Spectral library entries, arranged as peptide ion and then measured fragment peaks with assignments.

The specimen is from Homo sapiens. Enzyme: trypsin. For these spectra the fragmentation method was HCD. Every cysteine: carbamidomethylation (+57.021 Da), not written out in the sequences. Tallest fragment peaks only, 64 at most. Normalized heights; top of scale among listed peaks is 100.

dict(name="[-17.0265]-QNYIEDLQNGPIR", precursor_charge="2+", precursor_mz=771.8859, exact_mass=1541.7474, mass_to_charge=np.array([101.072, 102.056, 104.053, 110.072, 120.081, 129.066, 130.087, 133.061, 134.994, 136.076, 146.093, 147.113, 175.119, 199.181, 212.104, 227.175, 229.118, 240.098, 243.134, 244.093, 249.160, 257.125, 274.188, 297.156, 342.203, 358.161, 361.151, 385.258, 389.146, 413.239, 427.291, 442.278, 455.287, 457.211, 474.237, 500.284, 500.740, 502.231, 526.324, 539.292, 556.320, 631.270, 631.324, 667.353, 684.380, 746.299, 751.352, 762.365, 797.466, 873.392, 890.424, 912.492, 931.911, 961.790, 962.120, 1001.457, 1018.482, 1023.527, 1024.509, 1041.534, 1072.489, 1089.519, 1154.616, 1202.602]), h=np.array([12, 4, 4, 17, 18, 9, 4, 6, 10, 69, 4, 9, 33, 4, 8, 4, 16, 15, 16, 7, 8, 6, 10, 8, 59, 13, 32, 15, 81, 18, 9, 38, 11, 14, 42, 61, 4, 47, 6, 8, 48, 12, 25, 11, 49, 13, 11, 44, 36, 7, 48, 83, 4, 4, 7, 4, 50, 16, 16, 91, 12, 100, 9, 17]), annotation=["immonium Q", "immonium E", "", "", "", "", "", "", "", "immonium Y", "", "", "y1", "", "", "", "int(DL)", "", "int(IE)", "", "", "", "", "", "", "int(IED)", "a3", "y3", "b3", "", "", "y4", "", "", "a4", "", "", "b4", "", "y5-NH3", "y5", "b5", "", "y6-NH3", "y6", "b6", "", "", "y7", "", "", "y8", "", "", "", "", "", "y9-H2O", "y9-NH3", "y9", "", "", "y10", ""])
Assignment confidence: 99%